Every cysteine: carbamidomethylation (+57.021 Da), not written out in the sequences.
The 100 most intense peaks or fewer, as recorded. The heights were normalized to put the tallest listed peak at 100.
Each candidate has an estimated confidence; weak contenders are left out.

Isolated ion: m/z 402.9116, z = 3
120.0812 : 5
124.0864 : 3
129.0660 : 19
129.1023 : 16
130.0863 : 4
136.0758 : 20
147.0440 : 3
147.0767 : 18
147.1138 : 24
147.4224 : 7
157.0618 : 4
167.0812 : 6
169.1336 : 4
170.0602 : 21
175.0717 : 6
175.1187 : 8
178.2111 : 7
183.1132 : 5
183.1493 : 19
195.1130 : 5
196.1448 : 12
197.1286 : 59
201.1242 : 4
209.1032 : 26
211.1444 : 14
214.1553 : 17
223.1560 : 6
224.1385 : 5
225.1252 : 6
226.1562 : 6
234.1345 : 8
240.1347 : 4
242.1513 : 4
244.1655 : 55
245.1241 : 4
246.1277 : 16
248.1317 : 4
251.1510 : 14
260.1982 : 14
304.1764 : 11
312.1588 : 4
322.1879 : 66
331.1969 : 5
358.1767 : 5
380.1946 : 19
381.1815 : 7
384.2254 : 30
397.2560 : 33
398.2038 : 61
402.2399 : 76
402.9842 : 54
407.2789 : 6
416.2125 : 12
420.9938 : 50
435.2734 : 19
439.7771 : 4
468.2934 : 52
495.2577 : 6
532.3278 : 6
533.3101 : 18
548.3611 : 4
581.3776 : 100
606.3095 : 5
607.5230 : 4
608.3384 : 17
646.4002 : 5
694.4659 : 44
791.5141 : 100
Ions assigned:
y1-H2O	129.10
y1-NH3	130.09
int(SS-CO)	147.08
y1	147.11
int(SS-H2O)	157.06
int(SS)	175.07
int(IS-H2O)	183.11
int(PL-CO)	183.15
int(IS)	201.12
int(AH)	209.10
int(PL)	211.14
a2	214.16
int(HL-CO)	223.16
b2-H2O	224.14
b2-NH3	225.13
b2	242.15
int(HL)	251.15
y2	260.20
b3-NH3	312.16
int(LAH)	322.19
y3	397.26
b4-H2O	398.20
b4	416.21
int(LLAH)	435.27
y8++	439.78
y4	468.29
b5-H2O	495.26
int(PLLAH)	532.33
y5	581.38
b6-H2O	608.34
y6	694.47
y7	791.51
Suggested sequence: QISSPLLAHLK - firm, 99%
Chemical formula: C55H95N15O15
Calculated mass: 1205.7132 Da
Mass error: -0.2 ppm
Bond coverage: 9 of 10
Residues the ladder does not order: Q1-I2

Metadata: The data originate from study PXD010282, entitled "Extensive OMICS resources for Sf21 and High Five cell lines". The study covers Spodoptera frugiperda and Trichoplusia ni. Conditions of this sample: strain: High Five; material: cells; extract: tryptic peptides, high pH reversed-phase prefractionated; method: MaxQuant Andromeda peak list, HCD FTMS. The sample was digested using trypsin. Where isotope peaks gave a fragment's charge, it was converted to its singly charged m/z.